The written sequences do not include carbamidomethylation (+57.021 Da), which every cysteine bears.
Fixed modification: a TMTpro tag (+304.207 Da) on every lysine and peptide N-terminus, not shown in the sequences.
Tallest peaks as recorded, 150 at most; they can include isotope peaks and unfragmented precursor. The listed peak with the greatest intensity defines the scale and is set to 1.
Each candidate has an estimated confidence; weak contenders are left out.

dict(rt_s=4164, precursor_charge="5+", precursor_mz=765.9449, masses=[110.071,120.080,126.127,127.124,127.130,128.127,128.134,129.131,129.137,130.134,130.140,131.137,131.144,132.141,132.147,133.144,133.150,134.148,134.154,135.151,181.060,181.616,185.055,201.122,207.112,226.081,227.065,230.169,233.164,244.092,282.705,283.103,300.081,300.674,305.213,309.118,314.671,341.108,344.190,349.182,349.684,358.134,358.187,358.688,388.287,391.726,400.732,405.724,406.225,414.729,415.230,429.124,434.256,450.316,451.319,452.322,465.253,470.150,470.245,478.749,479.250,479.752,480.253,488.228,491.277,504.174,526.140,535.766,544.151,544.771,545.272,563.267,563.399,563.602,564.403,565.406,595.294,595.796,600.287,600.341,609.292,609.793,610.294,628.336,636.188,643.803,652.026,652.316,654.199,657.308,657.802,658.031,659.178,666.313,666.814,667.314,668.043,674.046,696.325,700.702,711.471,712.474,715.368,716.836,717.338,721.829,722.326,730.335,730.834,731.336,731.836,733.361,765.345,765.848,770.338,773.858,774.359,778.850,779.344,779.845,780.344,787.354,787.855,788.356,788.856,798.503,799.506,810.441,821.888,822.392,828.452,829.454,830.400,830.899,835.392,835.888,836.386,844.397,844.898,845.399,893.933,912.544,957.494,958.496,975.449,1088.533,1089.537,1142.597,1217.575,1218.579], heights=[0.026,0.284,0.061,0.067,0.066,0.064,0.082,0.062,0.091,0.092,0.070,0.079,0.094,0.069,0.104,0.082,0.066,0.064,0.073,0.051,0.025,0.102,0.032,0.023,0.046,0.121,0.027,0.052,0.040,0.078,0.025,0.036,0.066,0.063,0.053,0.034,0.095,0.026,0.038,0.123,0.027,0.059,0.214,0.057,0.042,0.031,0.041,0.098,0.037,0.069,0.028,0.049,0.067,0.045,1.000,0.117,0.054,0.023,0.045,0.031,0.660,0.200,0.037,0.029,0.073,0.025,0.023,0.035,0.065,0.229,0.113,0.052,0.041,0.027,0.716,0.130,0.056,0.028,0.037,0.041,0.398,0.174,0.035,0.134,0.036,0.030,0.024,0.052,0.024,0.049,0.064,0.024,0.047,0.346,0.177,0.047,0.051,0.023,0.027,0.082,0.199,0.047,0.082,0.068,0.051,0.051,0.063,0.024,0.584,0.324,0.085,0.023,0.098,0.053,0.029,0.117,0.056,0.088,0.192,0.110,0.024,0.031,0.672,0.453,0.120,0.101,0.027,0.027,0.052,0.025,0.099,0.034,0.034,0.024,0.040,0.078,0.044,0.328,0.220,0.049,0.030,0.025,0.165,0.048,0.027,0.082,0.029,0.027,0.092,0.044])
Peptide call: EGHSLEMENENLVENGADS[+79.9663]DEDDNSFLK
Confidence in the match: almost certain
Mods: phosphorylation on S19
Molecular formula: C143[13C]14H244N37[15N]4O65PS
Mass error: +0.6 ppm
Explained intensity: 84%
Backbone bonds with an ion: 19 of 27
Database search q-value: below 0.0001
Species: Homo sapiens
Observed mass: 3824.688 Da
Order taken from the database: E14-E21
Peaks accounted for: 451.319: y1; 564.403: y2; 282.705: y2^2+; 711.471: y3; 798.503: y4; 912.544: y5; 1142.597: y7; 434.256: b1; 491.277: b2; 628.336: b3; 314.671: b3^2+; 715.368: b4; 358.187: b4^2+; 828.452: b5; 414.729: b5^2+; 957.494: b6; 479.250: b6^2+; 1088.533: b7; 544.771: b7^2+; 1217.575: b8; 609.292: b8^2+; 666.313: b9^2+; 730.834: b10^2+; 787.855: b11^2+; 844.397: b12^2+; 893.933: b13^2+; 349.182: b4-18^2+; 810.441: b5-18; 405.724: b5-18^2+; 470.245: b6-18^2+; 535.766: b7-18^2+; 600.287: b8-18^2+; 657.308: b9-18^2+; 657.802: b9-17^2+; 721.829: b10-18^2+; 722.326: b10-17^2+; 778.850: b11-18^2+; 779.344: b11-17^2+; 835.392: b12-18^2+; 835.888: b12-17^2+; 600.341: a3; 201.122: int SL; 226.081: int EN-18; 244.092: int EN; 358.134: int NEN; 504.174: int EMEN; 110.071: Imm-H; 120.080: Imm-F; 305.213: whole tag; 126.127: reporter; 127.124: reporter; 127.130: reporter; 128.127: reporter; 128.134: reporter; 129.131: reporter; 129.137: reporter; 130.134: reporter; 130.140: reporter; 131.137: reporter; 131.144: reporter; 132.141: reporter; 132.147: reporter; 133.144: reporter; 133.150: reporter; 134.148: reporter; 134.154: reporter; 135.151: reporter; 349.684: b4-18^2+ M+1; 358.688: b4^2+ M+1; 406.225: b5-18^2+ M+1; 415.230: b5^2+ M+1; 452.322: y1 M+1; 479.752: b6^2+ M+1; 480.253: b6^2+ M+2; 545.272: b7^2+ M+1; 565.406: y2 M+1; 609.793: b8^2+ M+1; 610.294: b8^2+ M+2; 666.814: b9^2+ M+1; 667.314: b9^2+ M+2; 712.474: y3 M+1; 731.336: b10^2+ M+1; 731.836: b10^2+ M+2; 779.845: b11-17^2+ M+1; 780.344: b11-17^2+ M+2; 788.356: b11^2+ M+1; 788.856: b11^2+ M+2; 799.506: y4 M+1; 829.454: b5 M+1; 836.386: b12-17^2+ M+1; 844.898: b12^2+ M+1; 845.399: b12^2+ M+2; 958.496: b6 M+1; 1089.537: b7 M+1; 1218.579: b8 M+1

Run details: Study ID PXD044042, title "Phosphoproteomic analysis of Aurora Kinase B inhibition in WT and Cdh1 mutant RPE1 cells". The sample under study is from Homo sapiens. Urea lysis, reduction/alkylation, LysC/trypsin digestion, TMT16 labelling, pooling, Fe-NTA phosphopeptide enrichment, StageTip desalting; hrMS2 on Orbitrap Eclipse (flow-through fractionated by basic reverse phase for RTS-SPS-MS3). Experimental condition: strain: RPE1; material: cells; tmt mix: wild type and Cdh1 mutant, barasertib and untreated. The proteins had been digested by trypsin. Data were collected with HCD fragmentation on Orbitrap Eclipse.